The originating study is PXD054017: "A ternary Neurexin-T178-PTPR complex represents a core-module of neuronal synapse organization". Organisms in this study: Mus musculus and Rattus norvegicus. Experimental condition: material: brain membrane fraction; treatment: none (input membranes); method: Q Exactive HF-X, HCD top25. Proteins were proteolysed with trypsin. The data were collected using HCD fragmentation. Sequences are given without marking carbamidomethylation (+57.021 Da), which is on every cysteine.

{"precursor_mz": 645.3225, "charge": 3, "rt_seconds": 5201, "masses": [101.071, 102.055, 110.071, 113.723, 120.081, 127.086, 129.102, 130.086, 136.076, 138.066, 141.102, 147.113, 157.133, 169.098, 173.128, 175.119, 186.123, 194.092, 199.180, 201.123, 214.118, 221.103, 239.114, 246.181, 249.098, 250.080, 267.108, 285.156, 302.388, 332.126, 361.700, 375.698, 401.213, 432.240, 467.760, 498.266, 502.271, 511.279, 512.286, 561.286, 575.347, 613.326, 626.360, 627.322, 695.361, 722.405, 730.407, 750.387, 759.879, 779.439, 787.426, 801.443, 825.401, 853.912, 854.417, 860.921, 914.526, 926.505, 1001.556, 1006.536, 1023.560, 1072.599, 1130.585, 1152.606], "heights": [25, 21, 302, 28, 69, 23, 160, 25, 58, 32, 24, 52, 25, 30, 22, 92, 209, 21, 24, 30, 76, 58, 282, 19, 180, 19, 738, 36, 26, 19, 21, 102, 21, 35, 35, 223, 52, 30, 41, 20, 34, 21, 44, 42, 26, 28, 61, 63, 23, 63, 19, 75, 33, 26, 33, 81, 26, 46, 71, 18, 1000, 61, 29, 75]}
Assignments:
ion	m/z
y4	498.266
a2	186.123
y1	175.119
y14(2+)	860.921
b2	214.118
imm(F)	120.081
y5	626.360
b3	285.156
y13(2+)	825.401
y9	1130.585
y11(2+)	695.361
y12(2+)	759.879
imm(E)	102.055
y3	401.213
int. AME	332.126
Proposed sequence: NVAMEMKEDFLKPPER
Probability correct: 0.99
Calculated monoisotopic mass: 1932.9438 Da
Matched intensity: 19%
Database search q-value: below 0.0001
Measured neutral mass: 1932.946 Da
Residues the ladder does not order: N1-V2, M6-K7, E8-L11, P14-E15